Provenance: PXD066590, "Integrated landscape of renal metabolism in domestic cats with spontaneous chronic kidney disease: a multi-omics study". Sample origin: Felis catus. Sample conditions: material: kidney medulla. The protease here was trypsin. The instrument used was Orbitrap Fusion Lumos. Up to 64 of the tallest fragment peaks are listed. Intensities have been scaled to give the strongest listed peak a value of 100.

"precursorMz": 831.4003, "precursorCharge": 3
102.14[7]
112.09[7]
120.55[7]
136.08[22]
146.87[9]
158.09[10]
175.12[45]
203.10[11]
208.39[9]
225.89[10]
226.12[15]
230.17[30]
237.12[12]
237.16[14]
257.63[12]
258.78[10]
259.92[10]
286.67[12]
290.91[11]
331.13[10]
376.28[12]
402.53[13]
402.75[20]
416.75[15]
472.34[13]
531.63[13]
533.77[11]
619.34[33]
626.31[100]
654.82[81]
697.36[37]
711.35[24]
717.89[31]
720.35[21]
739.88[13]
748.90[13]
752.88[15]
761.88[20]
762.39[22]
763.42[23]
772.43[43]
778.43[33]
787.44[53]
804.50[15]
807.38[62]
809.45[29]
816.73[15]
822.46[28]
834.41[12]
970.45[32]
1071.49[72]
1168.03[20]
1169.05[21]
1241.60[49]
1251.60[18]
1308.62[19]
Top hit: [TMT6plex]-SRYPVC[Carbamidomethyl]GSDGITYSSGC[Carbamidomethyl]QLR, 90%
Calculated mass: 2491.1787 Da; Bonds covered: 9 of 19; From protein: Insulin like growth factor binding protein 7 (IGFBP7, A0ABI7VZ35); Location: 115-134; Species: Felis catus
Ion assignments: imm(R-NH3) 112.09, imm(Y) 136.08, y(1)-NH3 158.09, y(1) 175.12, cleaved tag 230.17, b(2)++ 237.16, b(5)++ 416.75, b(3)-NH3 619.34, b(9)++ 626.31, b(10)++ 654.82, b(11)++ 711.35, y(6) 720.35, b(12)-H2O++ 752.88, b(12)++ 761.88, b(12)++ M+1 762.39, y(7) 807.38, b(13)-H2O++ 834.41, y(8) 970.45, y(9) 1071.49, y(11) 1241.60, b(9) 1251.60, b(10) 1308.62